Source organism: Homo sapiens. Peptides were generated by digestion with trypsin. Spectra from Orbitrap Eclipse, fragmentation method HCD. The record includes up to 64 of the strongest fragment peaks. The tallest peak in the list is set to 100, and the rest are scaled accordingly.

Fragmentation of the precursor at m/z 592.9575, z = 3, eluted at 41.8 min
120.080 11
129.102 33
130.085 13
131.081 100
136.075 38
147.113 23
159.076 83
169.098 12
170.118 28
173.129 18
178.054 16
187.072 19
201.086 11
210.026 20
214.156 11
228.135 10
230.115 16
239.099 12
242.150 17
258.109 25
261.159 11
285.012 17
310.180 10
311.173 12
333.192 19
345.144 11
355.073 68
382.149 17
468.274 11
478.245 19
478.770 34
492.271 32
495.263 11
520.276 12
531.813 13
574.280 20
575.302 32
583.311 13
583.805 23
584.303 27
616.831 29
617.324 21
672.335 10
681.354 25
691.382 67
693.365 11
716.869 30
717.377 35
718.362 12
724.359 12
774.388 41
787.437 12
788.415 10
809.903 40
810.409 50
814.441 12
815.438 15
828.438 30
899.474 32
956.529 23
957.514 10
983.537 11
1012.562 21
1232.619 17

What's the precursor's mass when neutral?
Using (m/z − 1.00728) × 3, the mass is 1775.851 Da.

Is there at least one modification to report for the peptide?
None.

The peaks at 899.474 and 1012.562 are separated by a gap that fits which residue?
That is a gap of 113.088, so it matches leucine or isoleucine (L/I) (residue mass 113.084).

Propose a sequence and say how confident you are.
1. SAADAEGYLAHPVNAYK | 0.99

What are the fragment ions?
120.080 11 n/a
129.102 33 y1-H2O+
130.085 13 y1-NH3+
131.081 100 a2+
136.075 38 Imm-Y
147.113 23 y1+
159.076 83 b2+
169.098 12 n/a
170.118 28 n/a
173.129 18 n/a
178.054 16 n/a
187.072 19 AD internal
201.086 11 n/a
210.026 20 n/a
214.156 11 n/a
228.135 10 n/a
230.115 16 b3+
239.099 12 n/a
242.150 17 n/a
258.109 25 AAD internal
261.159 11 n/a
285.012 17 n/a
310.180 10 y2+
311.173 12 PVN internal
333.192 19 n/a
345.144 11 b4+
355.073 68 n/a
382.149 17 n/a
468.274 11 n/a
478.245 19 n/a
478.770 34 n/a
492.271 32 n/a
495.263 11 y4+
520.276 12 n/a
531.813 13 n/a
574.280 20 n/a
575.302 32 n/a
583.311 13 n/a
583.805 23 n/a
584.303 27 n/a
616.831 29 y11++
617.324 21 n/a
672.335 10 y12-H2O++
681.354 25 y12++
691.382 67 y6+
693.365 11 n/a
716.869 30 y13++
717.377 35 y13++ M+1
718.362 12 n/a
724.359 12 n/a
774.388 41 y14++
787.437 12 n/a
788.415 10 n/a
809.903 40 y15++
810.409 50 y15++ M+1
814.441 12 n/a
815.438 15 n/a
828.438 30 y7+
899.474 32 y8+
956.529 23 n/a
957.514 10 n/a
983.537 11 n/a
1012.562 21 y9+
1232.619 17 y11+

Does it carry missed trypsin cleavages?
The peptide contains none.